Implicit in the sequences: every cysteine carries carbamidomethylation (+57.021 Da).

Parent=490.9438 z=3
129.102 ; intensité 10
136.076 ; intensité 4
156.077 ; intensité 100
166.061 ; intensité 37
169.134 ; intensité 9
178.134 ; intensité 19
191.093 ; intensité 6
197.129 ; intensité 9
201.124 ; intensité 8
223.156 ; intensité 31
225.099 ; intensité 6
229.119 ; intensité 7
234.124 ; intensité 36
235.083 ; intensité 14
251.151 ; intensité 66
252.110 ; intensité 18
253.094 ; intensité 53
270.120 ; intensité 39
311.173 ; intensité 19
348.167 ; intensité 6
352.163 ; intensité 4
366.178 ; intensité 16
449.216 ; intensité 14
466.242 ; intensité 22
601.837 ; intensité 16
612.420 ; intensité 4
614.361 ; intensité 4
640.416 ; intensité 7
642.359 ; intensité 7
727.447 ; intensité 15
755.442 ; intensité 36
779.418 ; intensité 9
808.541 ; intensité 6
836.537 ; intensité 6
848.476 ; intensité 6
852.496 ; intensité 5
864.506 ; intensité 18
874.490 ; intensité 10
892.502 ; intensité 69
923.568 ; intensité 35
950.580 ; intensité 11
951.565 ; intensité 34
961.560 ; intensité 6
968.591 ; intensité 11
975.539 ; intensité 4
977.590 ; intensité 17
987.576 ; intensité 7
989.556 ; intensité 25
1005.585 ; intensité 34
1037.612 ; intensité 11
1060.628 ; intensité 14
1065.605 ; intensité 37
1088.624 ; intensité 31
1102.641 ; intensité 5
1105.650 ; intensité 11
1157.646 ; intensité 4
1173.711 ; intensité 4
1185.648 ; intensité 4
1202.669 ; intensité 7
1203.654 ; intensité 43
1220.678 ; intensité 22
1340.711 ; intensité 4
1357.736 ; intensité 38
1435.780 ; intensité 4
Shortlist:
* LHDIVRGTLPVNH, probability 99%
Modified residues: none; Elemental formula: C65H107N21O18; Theoretical neutral mass: 1469.8103 Da; Precursor mass error: -0.5 ppm; Share of listed intensity explained: 63%; Observed mass: 1469.810 Da; Specificity: one end was not made by the enzyme; Stretches of unproven order: I4-T8
Matched peaks: 156.077 -> y1 | 270.120 -> y2 | 466.242 -> y4 | 1105.650 -> y10 | 1220.678 -> y11 | 1357.736 -> y12 | 251.151 -> b2 | 366.178 -> b3 | 892.502 -> b8 | 1005.585 -> b9 | 1102.641 -> b10 | 252.110 -> y2-H2O | 253.094 -> y2-NH3 | 352.163 -> y3-NH3 | 449.216 -> y4-NH3 | 975.539 -> y9-NH3 | 1088.624 -> y10-NH3 | 1202.669 -> y11-H2O | 1203.654 -> y11-NH3 | 601.837 -> y11-H2O(2+) | 1340.711 -> y12-NH3 | 348.167 -> b3-H2O | 874.490 -> b8-H2O | 987.576 -> b9-H2O | 223.156 -> a2 | 864.506 -> a8 | 977.590 -> a9 | 169.134 -> int. PV-CO | 197.129 -> int. PV | 201.124 -> int. DI-CO | 229.119 -> int. DI | 311.173 -> int. PVN

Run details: Species sampled: Caenorhabditis elegans. Recorded for this sample: strain: syp-4::ha(ie29); gfp::cosa-1(meIs8); genotype: HA-tagged SYP-4, GFP-tagged COSA-1; material: meiotic nuclei from germline; time: young adult (48 hours after L1); medium: peptone-enriched nematode growth medium with E. coli OP50; treatment: bait: anti-HA antibody (SYP-4::HA); extract: anti-HA immunoprecipitation, in-gel digestion. Proteolysis: chymotrypsin.